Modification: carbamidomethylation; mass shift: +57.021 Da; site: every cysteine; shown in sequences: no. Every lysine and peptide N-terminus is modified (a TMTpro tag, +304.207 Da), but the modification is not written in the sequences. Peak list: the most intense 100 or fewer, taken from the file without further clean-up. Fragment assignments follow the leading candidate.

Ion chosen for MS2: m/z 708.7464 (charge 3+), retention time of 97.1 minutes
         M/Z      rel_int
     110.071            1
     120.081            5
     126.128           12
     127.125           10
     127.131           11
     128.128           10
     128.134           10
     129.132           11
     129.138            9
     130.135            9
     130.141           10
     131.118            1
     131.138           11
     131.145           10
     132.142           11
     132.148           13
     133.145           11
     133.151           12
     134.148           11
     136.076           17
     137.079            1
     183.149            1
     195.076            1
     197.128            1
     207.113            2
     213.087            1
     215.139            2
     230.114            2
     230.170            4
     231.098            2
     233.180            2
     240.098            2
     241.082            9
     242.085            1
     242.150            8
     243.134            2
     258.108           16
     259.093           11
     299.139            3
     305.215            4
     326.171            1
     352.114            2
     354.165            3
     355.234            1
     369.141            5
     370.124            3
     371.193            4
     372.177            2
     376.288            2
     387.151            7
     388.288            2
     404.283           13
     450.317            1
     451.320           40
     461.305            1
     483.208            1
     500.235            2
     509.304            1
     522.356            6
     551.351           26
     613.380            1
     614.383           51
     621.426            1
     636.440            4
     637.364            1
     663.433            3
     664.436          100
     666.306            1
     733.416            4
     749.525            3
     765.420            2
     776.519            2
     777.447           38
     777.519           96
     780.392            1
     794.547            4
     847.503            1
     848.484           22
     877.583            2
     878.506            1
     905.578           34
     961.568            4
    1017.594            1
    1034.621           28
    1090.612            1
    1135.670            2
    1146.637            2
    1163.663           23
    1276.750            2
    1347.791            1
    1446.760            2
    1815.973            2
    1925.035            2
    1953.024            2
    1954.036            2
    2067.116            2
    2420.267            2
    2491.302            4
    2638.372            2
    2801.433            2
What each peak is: 451.32 y1 +K | 614.38 y2 +Y | 777.45 y3 +Y | 848.48 y4 +A | 961.57 y5 +L | 1090.61 y6 +E | 404.28 b1 +V | 551.35 b2 +F | 664.44 b3 +L | 777.52 b4 +L | 905.58 b5 +Q | 1034.62 b6 +E | 1163.66 b7 +E | 1276.75 b8 +L | 1347.79 b9 +A | 1017.59 b6-17 | 1146.64 b7-17 | 376.29 a1 | 636.44 a3 | 749.53 a4 | 877.58 a5 | 1135.67 a7 | 215.14 int(EL-28) | 230.11 int(QE-28) | 231.10 int(EE-28) | 240.10 int(QE-18) | 241.08 int(EE-18) | 242.15 int(LQ) | 243.13 int(EL) | 258.11 int(QE) | 259.09 int(EE) | 354.17 int(EEL-18) | 355.23 int(LLQ) | 369.14 int(QEE-18) | 371.19 int(LQE) | 372.18 int(EEL) | 387.15 int(QEE) | 500.24 int(LQEE) | 120.08 immonium F | 136.08 immonium Y | 305.22 intact tag | 126.13 tag reporter | 127.13 tag reporter | 127.13 tag reporter | 128.13 tag reporter | 128.13 tag reporter | 129.13 tag reporter | 129.14 tag reporter | 130.14 tag reporter | 130.14 tag reporter | 131.14 tag reporter | 131.15 tag reporter | 132.14 tag reporter | 132.15 tag reporter | 133.15 tag reporter | 133.15 tag reporter | 134.15 tag reporter | 137.08 immonium Y+i | 242.09 int(EE-18)+i
Top hit: VFLLQEELAYYK
Confidence: confident, 99%
Competing matches: -
Monoisotopic mass: 2123.2164 Da
Mass error: +0.5 ppm
Matched intensity: 91%
Bonds covered: 11 of 11
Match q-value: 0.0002
From protein: RILP-like protein 1 (Rilpl1, D3ZUQ0)
Residues whose order the peaks leave open: none

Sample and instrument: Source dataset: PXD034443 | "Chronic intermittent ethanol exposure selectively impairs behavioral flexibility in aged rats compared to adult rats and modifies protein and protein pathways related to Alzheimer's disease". Taxonomy: Rattus norvegicus. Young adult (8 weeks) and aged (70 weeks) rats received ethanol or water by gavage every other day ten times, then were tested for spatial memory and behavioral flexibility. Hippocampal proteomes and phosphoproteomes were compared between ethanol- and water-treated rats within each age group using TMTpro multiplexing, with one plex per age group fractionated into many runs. Recorded for this sample: material: hippocampus; time: young adult (8 weeks old at start); tmt mix: ethanol gavage and water gavage rats; fraction: 13. Digestion: trypsin. Instrument for these spectra: Q Exactive HF.